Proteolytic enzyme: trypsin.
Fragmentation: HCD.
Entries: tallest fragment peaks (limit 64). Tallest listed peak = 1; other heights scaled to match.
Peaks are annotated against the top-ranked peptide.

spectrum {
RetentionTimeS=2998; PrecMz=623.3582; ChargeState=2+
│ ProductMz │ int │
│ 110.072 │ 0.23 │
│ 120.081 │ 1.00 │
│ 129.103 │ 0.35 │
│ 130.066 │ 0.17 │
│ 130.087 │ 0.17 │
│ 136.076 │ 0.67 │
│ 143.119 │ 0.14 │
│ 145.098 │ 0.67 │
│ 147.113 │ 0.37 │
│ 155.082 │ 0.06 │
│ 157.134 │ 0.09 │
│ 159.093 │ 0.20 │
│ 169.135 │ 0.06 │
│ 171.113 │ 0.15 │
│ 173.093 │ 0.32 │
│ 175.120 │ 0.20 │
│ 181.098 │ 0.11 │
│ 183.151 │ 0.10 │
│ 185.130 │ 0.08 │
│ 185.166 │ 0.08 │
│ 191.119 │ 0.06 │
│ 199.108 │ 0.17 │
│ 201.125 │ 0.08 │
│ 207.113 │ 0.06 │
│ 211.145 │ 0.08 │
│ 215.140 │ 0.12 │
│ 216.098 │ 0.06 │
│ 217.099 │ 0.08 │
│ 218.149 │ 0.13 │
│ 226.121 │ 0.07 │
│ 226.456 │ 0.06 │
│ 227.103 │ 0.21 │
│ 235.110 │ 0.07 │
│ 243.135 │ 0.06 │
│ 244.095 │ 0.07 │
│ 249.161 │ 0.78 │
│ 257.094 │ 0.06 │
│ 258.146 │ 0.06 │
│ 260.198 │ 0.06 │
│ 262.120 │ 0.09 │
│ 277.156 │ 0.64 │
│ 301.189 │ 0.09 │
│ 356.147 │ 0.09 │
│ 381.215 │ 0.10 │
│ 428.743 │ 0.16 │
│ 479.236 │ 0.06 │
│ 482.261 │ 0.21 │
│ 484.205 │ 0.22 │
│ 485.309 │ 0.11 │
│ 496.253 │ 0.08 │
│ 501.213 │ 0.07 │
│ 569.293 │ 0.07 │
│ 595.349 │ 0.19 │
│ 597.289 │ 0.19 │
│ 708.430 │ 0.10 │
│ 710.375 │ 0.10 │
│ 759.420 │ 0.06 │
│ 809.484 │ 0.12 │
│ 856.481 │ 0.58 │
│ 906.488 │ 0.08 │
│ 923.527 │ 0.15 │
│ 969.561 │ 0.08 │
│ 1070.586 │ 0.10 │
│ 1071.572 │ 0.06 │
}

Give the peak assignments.
147.11 y_1 | 260.20 y_2 | 759.42 y_6 | 856.48 y_7 | 428.74 y_7(2+) | 969.56 y_8 | 277.16 b_2 | 129.10 y_1-18 | 130.09 y_1-17 | 249.16 a_2 | 356.15 int. PEE | 484.21 int. PEEQ | 597.29 int. PEEQI | 710.38 int. PEEQIL | 136.08 Y immonium

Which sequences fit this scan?
IYIPEEQILK
Confidence in the match: 99%
Likely also present: TAFNTLLTYAK, 2+, precursor 621.84. Ions: 173.09 b_2 | 218.15 y_2 | 381.22 y_3 | 482.26 y_4 | 595.35 y_5 | 708.43 y_6 | 809.48 y_7 | 923.53 y_8 | 1070.59 y_9